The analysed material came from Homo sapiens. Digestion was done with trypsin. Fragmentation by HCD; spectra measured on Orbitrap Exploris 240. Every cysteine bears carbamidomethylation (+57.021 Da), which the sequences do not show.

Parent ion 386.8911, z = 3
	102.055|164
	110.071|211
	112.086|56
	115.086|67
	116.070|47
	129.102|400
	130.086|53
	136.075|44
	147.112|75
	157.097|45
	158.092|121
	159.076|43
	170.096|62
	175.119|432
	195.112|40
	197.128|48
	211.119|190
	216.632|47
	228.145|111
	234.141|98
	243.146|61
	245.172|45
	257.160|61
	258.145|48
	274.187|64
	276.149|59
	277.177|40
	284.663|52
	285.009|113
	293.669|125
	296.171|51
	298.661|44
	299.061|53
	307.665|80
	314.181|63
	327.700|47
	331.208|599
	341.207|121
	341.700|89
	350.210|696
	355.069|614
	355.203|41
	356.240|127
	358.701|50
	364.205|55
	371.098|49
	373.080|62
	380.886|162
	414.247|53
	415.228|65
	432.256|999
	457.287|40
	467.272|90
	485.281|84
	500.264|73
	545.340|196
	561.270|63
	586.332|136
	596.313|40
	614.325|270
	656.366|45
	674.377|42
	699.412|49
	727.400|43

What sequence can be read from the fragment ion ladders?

Precursor at m/z 386.8911 and 3+, hence neutral mass 1157.651 Da.

y ions read from the C-terminal end; the starting point is water plus a proton (19.018):
y1 175.119: +156.101 = R
y2 274.187: +99.068 = V
y3 331.208: +57.021 = G
y4 432.256: +101.048 = T
y5 545.340: +113.084 = L/I
y6 674.377: +129.037 = E
How far from the last y ion to MH+? 484.28 = an unresolved gap

b series, N-terminal end first, starting from the mass of a proton (1.007):
b2 228.145: +227.138 = a gap that could be A + R, or L/I + N, or Q + V
b3 356.240: +128.095 = K
b4 485.281: +129.041 = E
b5 614.325: +129.044 = E

From these steps alone: [gap 227.138]KEELTGVR. Leu and Ile weigh the same, so both are written L.

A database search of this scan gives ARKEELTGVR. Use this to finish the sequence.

The gap of 227.138 is AR, calculated 227.138.
Calculated mass 1157.652 Da; observed 1157.651 Da.

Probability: 99%
Fragment ions: 102.06: Imm-E, 112.09: Imm-R-NH3, 129.10: internal GV-CO, 157.10: internal GV, 158.09: y1-NH3, 159.08: internal TG, 175.12: y1, 211.12: b2-NH3, 216.63: y4++, 228.15: b2, 234.14: b4-H2O++, 243.15: b4++, 257.16: y2-NH3, 258.15: internal KE, 274.19: y2, 298.66: b5-H2O++, 307.67: b5++, 314.18: y3-NH3, 331.21: y3, 355.20: b6-H2O++, 356.24: b3, 364.21: b6++, 380.89: parent-H2O+++, 414.25: y4-H2O, 415.23: y4-NH3, 432.26: y4, 457.29: a4, 467.27: b4-H2O, 485.28: b4, 545.34: y5, 586.33: a5, 596.31: b5-H2O, 614.33: b5, 656.37: y6-H2O, 674.38: y6